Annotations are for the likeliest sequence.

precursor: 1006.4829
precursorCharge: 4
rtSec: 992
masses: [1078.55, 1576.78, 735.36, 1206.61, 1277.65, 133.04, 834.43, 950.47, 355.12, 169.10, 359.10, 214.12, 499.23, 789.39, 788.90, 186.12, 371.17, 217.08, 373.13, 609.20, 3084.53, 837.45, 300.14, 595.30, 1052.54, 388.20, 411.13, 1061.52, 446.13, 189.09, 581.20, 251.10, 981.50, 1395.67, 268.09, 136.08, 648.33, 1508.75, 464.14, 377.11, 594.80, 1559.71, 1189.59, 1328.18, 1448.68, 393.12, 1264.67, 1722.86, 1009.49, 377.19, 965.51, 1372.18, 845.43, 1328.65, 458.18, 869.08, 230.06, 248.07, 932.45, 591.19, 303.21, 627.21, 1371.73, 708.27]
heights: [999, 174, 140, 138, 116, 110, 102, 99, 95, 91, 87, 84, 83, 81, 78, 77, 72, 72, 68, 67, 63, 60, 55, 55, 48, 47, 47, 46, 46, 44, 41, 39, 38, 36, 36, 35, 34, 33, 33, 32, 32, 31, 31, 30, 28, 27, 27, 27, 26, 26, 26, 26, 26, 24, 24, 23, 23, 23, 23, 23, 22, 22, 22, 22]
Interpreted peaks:
303.21,y2 +RK
648.33,y5 +SEE
735.36,y6 +S
834.43,y7 +V
981.50,y8 +F
1078.55,y9 +P
1206.61,y10 +Q
1277.65,y11 +A
1576.78,y14 +PAM
788.90,y14^2+
845.43,y15^2+ +I
3084.53,y29
217.08,b2 +DT
377.11,b3 +C(cam)
464.14,b4 +S
627.21,b5 +Y
1061.52,y9-NH3
1189.59,y10-NH3
594.80,y10-H2O^2+
595.30,y10-NH3^2+
359.10,b3-H2O
446.13,b4-H2O
609.20,b5-H2O
708.27,b6-H2O
189.09,a2
169.10,internal PA
186.12,internal VN-CO
214.12,internal VN
230.06,internal C(cam)S-H2O
248.07,internal C(cam)S
251.10,internal SY
300.14,internal PAM
371.17,internal PAMA
393.12,internal C(cam)SY-H2O
411.13,internal C(cam)SY
499.23,internal PAMAQ
133.04,immonium C(cam)
136.08,immonium Y
First choice: DTC(cam)SYVNVEDVSGAISHLSLGEIPAMAQPFVSSEERK (very likely, 90%)
Elemental formula: C172H272N46O61S2
Error: -0.3 ppm
Intensity explained: 76%
Residues the ladder does not order: D1-T2, V6-V8, E9-E22, P24-M26, S33-E35, R36-K37

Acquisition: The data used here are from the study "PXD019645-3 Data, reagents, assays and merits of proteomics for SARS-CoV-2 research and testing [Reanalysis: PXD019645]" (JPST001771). Conditions of this sample: material: cells. Proteins were subjected to digestion with trypsin. Instrument used: Orbitrap Fusion Lumos.